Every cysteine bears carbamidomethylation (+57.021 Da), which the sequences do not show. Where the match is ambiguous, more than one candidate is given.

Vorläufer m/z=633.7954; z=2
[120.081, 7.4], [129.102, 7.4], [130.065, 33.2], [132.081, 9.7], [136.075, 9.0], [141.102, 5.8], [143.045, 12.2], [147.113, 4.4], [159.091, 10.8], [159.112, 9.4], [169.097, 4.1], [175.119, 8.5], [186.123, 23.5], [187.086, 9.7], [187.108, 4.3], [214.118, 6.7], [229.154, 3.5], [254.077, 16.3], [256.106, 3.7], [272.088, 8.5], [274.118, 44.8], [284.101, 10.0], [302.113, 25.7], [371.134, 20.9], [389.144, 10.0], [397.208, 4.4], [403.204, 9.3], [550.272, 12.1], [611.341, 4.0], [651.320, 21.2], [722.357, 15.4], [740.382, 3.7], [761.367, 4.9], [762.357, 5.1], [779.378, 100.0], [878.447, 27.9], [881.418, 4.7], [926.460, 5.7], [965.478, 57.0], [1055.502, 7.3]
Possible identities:
#1 DWSVGATFGGNR - 0.99
Modifications: none
Molecular formula: C55H79N17O18
Precursor error: -2.1 ppm
Bonds covered: 8 of 11
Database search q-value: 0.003
Neutral mass: 1265.576 Da
Cleavage: one end was not made by the enzyme
Order not shown by the fragments: D1-W2, G9-N11
Identified fragments:
imm. F 120.081
imm. W 159.091
internal SV-CO 159.112
internal SV-H2O 169.097
y1 175.119
internal SV 187.108
a2 274.118
b2-H2O 284.101
b2 302.113
b3-H2O 371.134
b3 389.144
y4 403.204
y5 550.272
y6 651.320
y7 722.357
y8-H2O 761.367
y8-NH3 762.357
y8 779.378
y9 878.447
y10 965.478

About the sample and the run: Proteolytic enzyme: trypsin. For these measurements the instrument was Q Exactive HF and fragmentation was done by HCD.